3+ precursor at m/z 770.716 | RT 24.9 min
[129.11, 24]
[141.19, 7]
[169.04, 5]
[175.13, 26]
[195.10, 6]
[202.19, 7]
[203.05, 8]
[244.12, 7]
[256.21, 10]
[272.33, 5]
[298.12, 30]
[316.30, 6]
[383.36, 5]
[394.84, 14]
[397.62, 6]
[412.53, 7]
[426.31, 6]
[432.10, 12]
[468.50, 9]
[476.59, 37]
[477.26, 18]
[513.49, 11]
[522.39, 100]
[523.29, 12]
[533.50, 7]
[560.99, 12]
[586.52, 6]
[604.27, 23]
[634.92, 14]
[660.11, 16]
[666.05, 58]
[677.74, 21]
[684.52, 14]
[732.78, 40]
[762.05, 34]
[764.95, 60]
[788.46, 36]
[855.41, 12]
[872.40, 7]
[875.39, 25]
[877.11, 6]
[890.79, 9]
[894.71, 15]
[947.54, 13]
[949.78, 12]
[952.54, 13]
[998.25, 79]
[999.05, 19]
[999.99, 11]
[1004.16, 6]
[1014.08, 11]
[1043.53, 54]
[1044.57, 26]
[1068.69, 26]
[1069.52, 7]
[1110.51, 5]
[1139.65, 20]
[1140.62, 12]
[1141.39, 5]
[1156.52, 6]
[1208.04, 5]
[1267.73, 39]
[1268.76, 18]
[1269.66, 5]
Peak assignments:
ion	m/z
y1	175.13
b2	203.05
b3-H2O	298.12
b3	316.30
y7^2	394.84
y10^2	522.39
y5	604.27
y19^3	666.05
y21^3	732.78
b15^2	762.05
precursor-H2O^3	764.95
y7	788.46
y8	875.39
y18^2	949.78
y19^2	998.25
y10	1043.53
y10 isotope	1044.57
b21^2 or b10	1068.69
b11	1139.65
b11 isotope	1140.62
b12	1267.73
b12 isotope	1268.76
Proposed peptides:
#1 DSLPSGPREEAKPASPSSVQDR (0.99)
Modified residues: none; Molecular formula: C95H156N30O37; Calculated monoisotopic mass: 2309.1248 Da; Share of listed intensity explained: 63%; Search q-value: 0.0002; Source protein: Transport and Golgi organization protein 1 homolog (Mia3, Q8BI84); Residues: 1901-1922; Organism: Mus musculus; Measured neutral mass: 2309.126 Da

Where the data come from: The biological source of the sample is Mus musculus. Conditions of this sample: strain: Swiss; material: brain synaptic membrane fraction; time: postnatal day 15; extract: immunoprecipitation, on-bead tryptic digest. Cleavage enzyme: trypsin. Fragmentation was carried out by HCD, with Orbitrap Fusion Lumos as the instrument. Low-resolution MS/MS; allow 0.5 m/z on fragment masses.